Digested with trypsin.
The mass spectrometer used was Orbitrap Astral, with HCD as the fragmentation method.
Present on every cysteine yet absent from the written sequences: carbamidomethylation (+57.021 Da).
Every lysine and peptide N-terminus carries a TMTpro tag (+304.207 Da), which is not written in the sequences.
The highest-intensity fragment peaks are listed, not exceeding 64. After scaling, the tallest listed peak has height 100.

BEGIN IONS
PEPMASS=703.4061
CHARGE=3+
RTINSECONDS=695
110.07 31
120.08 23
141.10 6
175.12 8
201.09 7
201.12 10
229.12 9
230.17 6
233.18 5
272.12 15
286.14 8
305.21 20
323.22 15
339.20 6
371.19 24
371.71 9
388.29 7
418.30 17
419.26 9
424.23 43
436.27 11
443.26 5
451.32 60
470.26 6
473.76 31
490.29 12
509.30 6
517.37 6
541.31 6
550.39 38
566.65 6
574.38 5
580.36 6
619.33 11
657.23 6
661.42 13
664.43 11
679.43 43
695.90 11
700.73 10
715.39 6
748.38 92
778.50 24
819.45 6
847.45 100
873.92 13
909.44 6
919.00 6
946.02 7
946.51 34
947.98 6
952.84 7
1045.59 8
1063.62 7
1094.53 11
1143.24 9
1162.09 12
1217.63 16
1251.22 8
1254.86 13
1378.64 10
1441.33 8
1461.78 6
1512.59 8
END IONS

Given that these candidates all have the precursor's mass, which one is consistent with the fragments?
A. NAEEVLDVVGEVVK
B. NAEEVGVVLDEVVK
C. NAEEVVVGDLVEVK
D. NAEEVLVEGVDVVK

C fits best. Count of matched b and y ions: 8 for A, 8 for B, 13 for C and 7 for D.

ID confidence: 99%
Ion assignments: 201.09 [int. AE]; 201.12 [int. EV-CO]; 229.12 [int. EV]; 272.12 [int. VGD]; 286.14 [int. GDL]; 305.21 [cleaved tag]; 371.19 [int. VVGD]; 419.26 [b1+]; 451.32 [y1+]; 490.29 [b2+]; 550.39 [y2+]; 619.33 [b3+]; 661.42 [y3-H2O+]; 679.43 [y3+]; 748.38 [b4+]; 778.50 [y4+]; 819.45 [a5+]; 847.45 [b5+]; 946.51 [b6+]; 1045.59 [b7+]; 1063.62 [y7+]; 1217.63 [b9+]